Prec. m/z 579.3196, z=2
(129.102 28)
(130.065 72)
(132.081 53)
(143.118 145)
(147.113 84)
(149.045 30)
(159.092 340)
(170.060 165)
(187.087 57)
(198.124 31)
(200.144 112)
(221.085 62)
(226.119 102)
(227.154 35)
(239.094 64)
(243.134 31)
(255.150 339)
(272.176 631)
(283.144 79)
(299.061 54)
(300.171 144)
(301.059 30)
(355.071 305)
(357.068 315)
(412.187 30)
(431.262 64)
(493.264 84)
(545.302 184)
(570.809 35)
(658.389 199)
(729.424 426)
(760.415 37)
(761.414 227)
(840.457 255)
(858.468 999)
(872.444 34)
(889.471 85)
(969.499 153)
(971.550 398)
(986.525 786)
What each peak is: 147.113 [y1 +K], 431.262 [y4 +NGL], 545.302 [y5 +N], 658.389 [y6 +I], 729.424 [y7 +A], 858.468 [y8 +E], 971.550 [y9 +L], 300.171 [b2 +WL], 129.102 [y1-H2O], 840.457 [y8-H2O], 272.176 [a2], 570.809 [parent-NH3²⁺], 243.134 [int(LE)], 159.092 [Imm-W]
Best hit: WLEAINNGLK
Estimated confidence: 0.99
Runners-up: none
Mods: none; Calculated monoisotopic mass: 1156.6241 Da; Intensity explained: 52%; Protein match: Nesprin-1-like isoform X1 (LOC113497210, A0A7E5VVT2); Precursor neutral mass: 1156.625 Da

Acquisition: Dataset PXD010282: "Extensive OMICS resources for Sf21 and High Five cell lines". Species in the dataset: Spodoptera frugiperda and Trichoplusia ni. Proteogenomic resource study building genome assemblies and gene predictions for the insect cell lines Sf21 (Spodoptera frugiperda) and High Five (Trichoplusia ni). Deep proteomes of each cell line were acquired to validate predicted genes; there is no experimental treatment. The sample: strain: High Five; material: cells; extract: tryptic peptides, high pH reversed-phase prefractionated; method: MaxQuant Andromeda peak list, HCD FTMS. For digestion, trypsin was used. Peaks come from MaxQuant's processed lists, in which most multiply charged fragments are given as 1+.